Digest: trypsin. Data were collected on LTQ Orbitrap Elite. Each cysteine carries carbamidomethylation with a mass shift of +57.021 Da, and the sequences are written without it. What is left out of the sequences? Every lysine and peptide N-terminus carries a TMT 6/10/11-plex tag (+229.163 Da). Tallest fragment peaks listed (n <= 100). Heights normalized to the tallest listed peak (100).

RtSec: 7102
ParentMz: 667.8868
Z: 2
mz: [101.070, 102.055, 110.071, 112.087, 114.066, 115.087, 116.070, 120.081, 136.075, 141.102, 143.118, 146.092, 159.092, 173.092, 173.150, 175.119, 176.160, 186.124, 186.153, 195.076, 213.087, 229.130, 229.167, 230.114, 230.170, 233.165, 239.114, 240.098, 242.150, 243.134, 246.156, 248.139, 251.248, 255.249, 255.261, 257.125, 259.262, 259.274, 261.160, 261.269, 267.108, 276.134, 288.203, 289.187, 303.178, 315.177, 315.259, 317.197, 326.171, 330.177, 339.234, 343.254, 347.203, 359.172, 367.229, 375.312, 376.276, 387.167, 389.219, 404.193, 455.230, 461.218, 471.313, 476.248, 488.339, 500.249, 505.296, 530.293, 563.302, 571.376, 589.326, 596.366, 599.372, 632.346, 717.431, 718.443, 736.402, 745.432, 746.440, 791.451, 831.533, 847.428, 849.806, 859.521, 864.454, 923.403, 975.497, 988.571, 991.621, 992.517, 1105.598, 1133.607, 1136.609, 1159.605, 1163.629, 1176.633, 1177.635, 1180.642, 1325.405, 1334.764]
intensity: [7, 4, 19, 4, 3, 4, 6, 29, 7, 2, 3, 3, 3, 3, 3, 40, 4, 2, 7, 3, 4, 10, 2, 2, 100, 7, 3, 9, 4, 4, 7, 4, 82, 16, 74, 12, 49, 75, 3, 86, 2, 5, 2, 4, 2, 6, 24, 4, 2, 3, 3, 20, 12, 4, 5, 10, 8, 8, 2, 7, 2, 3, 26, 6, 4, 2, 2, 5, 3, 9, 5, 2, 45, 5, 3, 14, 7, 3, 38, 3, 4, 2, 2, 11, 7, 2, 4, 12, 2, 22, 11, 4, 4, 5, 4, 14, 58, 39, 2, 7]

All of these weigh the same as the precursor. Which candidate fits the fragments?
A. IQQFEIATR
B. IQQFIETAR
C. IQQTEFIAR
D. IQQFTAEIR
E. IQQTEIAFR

(B)
A count of matched b and y ions gives 11 for A, 14 for B, 8 for C, 10 for D and 7 for E.

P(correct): 99%
Fragment ions:
mz,ion
101.070,immonium Q
102.055,immonium E
112.087,immonium R-NH3
120.081,immonium F
175.119,y1
229.130,y2-NH3
230.114,y4-NH3²⁺
230.170,whole tag
246.156,y2
315.259,a1
330.177,y3-NH3
343.254,b1
347.203,y3
389.219,internal QFI
404.193,internal QQF
471.313,b2
476.248,y4
571.376,a3
589.326,y5
599.372,b3
718.443,a4
736.402,y6
746.440,b4
831.533,a5
847.428,y7-NH3
859.521,b5
864.454,y7
975.497,y8-NH3
988.571,b6
992.517,y8
1334.764,precursor